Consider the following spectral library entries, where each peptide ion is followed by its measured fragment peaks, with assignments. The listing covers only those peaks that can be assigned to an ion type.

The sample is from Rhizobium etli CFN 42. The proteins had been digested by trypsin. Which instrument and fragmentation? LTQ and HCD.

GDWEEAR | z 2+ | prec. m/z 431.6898
145.06	9	a2
158.09	11	y1-NH3
159.09	82	imm. W
173.06	11	b2
175.12	35	y1
229.13	5	y2-NH3
246.16	42	y2
274.12	9	int. DW-CO
302.12	4	int. DW
316.13	4	int. WE
337.15	49	y5-NH3^2
341.13	10	b3-H2O
357.19	8	y3-H2O
375.20	55	y3
486.23	20	y4-H2O
504.24	100	y4
673.30	6	y5-NH3
690.32	54	y5
Certainty: 99%

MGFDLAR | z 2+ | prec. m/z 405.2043
112.09	2	imm. R-NH3
120.08	44	imm. F
157.11	3	y1-H2O
157.13	2	int. LA-CO
158.09	8	y1-NH3
161.08	7	a2
175.12	42	y1
185.13	1	int. LA
189.07	11	b2
229.12	2	int. DL
229.13	5	y2-NH3
235.11	3	int. FD-CO
246.16	5	y2
263.10	3	int. FD
320.13	7	int. GFD
342.22	2	y3-NH3
359.24	30	y3
457.24	1	y4-NH3
474.27	30	y4
621.34	22	y5
678.36	100	y6
Certainty: 99%

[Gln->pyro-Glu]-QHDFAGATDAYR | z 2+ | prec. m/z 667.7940
110.07	6	imm. H
120.08	2	imm. F
136.08	4	imm. Y
175.12	20	y1
221.10	19	a2
249.10	48	b2
336.13	3	a3
338.19	5	y2
364.13	88	b3
409.22	24	y3
483.20	46	a4
511.20	54	b4
524.25	5	y4
554.24	3	a5
564.22	3	b5-H2O
582.23	29	b5
625.30	19	y5
639.25	14	b6
658.79	9	precursor-H2O^2
696.33	16	y6
710.29	6	b7
753.36	100	y7
806.39	7	y8-H2O
824.39	75	y8
926.37	4	b9
971.46	42	y9
1086.49	44	y10
Certainty: 99%

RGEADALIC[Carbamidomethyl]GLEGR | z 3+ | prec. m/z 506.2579
133.04	11	imm. C(cam)
175.12	26	y1
232.14	13	y2
346.17	13	y6^2
361.18	13	y3
474.27	10	y4
500.26	5	precursor-H2O^3
529.24	22	b5
531.29	51	y5
600.28	53	b6
674.30	6	y6-NH3
685.37	19	a7
691.32	91	y6
713.36	100	b7
798.45	11	a8
804.41	25	y7
826.44	22	b8
Certainty: 99%

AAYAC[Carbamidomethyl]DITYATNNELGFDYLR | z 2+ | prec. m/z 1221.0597
136.08	42	imm. Y
175.12	22	y1
207.11	6	int. AY-CO
232.08	6	int. AC[Carbamidomethyl]
235.11	10	int. AY
276.07	21	int. C[Carbamidomethyl]D
288.20	8	y2
306.15	43	b3
347.10	26	int. AC[Carbamidomethyl]D
349.19	8	a4
377.18	27	b4
389.15	10	int. C[Carbamidomethyl]DI
395.14	9	int. YAC[Carbamidomethyl]
451.27	47	y3
460.19	7	int. AC[Carbamidomethyl]DI
466.18	5	int. AYAC[Carbamidomethyl]
490.20	6	int. C[Carbamidomethyl]DIT
510.17	29	int. YAC[Carbamidomethyl]D
537.21	7	b5
566.30	18	y4
652.24	22	b6
713.36	11	y5
737.33	5	a7
765.33	10	b7
770.39	50	y6
848.37	14	b8-H2O
866.37	9	b8
883.47	30	y7
1011.43	5	b9-H2O
1012.52	11	y8
1126.56	19	y9
1223.58	6	y10-NH3
1240.60	35	y10
1324.62	6	y11-NH3
1341.65	81	y11
1394.68	9	y12-H2O
1395.67	13	y12-NH3
1412.69	100	y12
1558.74	10	y13-NH3
1575.75	50	y13
1659.78	7	y14-NH3
1676.80	61	y14
1789.89	10	y15
1904.91	8	y16
Certainty: 99%